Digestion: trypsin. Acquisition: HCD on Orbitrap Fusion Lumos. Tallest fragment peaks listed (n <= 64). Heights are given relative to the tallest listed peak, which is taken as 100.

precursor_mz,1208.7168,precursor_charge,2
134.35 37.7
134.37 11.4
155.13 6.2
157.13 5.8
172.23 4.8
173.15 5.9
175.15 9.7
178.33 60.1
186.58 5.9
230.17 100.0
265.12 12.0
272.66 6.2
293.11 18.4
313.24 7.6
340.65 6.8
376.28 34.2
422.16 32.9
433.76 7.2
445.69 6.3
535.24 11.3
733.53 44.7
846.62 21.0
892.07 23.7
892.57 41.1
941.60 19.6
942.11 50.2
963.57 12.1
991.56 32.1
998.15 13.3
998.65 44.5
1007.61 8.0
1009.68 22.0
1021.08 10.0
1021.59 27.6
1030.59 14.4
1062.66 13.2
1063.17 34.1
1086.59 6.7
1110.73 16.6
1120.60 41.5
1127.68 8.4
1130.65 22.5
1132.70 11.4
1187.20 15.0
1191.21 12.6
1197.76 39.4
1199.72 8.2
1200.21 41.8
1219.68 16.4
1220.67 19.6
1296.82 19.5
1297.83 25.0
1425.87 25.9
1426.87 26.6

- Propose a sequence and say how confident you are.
  YEEIVK[TMT6plex]EVSTYIK[TMT6plex]K[TMT6plex]
Chance of being right: 0.99
Close rivals: none in contention

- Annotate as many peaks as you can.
  230.17 intact tag, 265.12 a(2), 293.11 b(2), 376.28 y(1), 422.16 b(3), 535.24 b(4), 733.53 y(2), 846.62 y(3), 892.07 y(9)++, 892.57 y(9)++ M+1, 941.60 y(10)++, 963.57 a(6), 991.56 b(6), 998.15 y(11)++, 1009.68 y(4), 1021.08 b(13)++, 1062.66 y(12)++, 1110.73 y(5), 1120.60 b(7), 1197.76 y(6), 1199.72 precursor-H2O++, 1200.21 precursor-NH3++, 1219.68 b(8), 1220.67 b(8) M+1, 1296.82 y(7), 1297.83 y(7) M+1, 1425.87 y(8), 1426.87 y(8) M+1